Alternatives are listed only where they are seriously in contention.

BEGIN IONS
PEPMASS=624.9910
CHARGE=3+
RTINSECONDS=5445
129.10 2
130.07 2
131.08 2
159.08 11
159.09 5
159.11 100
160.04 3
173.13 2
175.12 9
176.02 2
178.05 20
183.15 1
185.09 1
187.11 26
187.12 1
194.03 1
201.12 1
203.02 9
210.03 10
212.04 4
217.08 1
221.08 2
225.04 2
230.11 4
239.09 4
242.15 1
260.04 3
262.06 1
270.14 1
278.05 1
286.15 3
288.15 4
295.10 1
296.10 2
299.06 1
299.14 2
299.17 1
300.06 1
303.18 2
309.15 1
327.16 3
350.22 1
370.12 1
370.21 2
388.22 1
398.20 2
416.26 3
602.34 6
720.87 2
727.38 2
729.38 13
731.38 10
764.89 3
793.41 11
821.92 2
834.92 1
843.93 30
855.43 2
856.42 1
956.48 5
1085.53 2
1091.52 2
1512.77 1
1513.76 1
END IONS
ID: SVTGAPLRGSTDEWLQR
Match confidence: almost certain
Matched intensity: 71%
Backbone bonds with an ion: 9 of 16
Protein match: Uncharacterized protein (LtaPh_3309100, A0A640KQB8)
Species: Leishmania tarentolae
Annotated peaks:
- 131.08: internal TG-CO
- 159.08: internal TG
- 159.09: W immonium
- 159.11: a2
- 173.13: internal VT-CO
- 175.12: y1
- 187.11: b2
- 201.12: internal VT
- 217.08: internal TD
- 230.11: internal TGA
- 242.15: internal LQ
- 270.14: b3-H2O
- 286.15: y2-NH3
- 288.15: b3
- 303.18: y2
- 327.16: b4-H2O
- 398.20: b5-H2O
- 416.26: y3
- 602.34: y4
- 729.38: y12++
- 731.38: y5
- 764.89: y13++
- 793.41: y14++
- 834.92: y15-H2O++
- 843.93: y15++

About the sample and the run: The study's record names Leishmania tarentolae and Trypanosoma cruzi cruzi. The digest was prepared with trypsin. The fragmentation method was HCD, and the measurements were made on Q Exactive.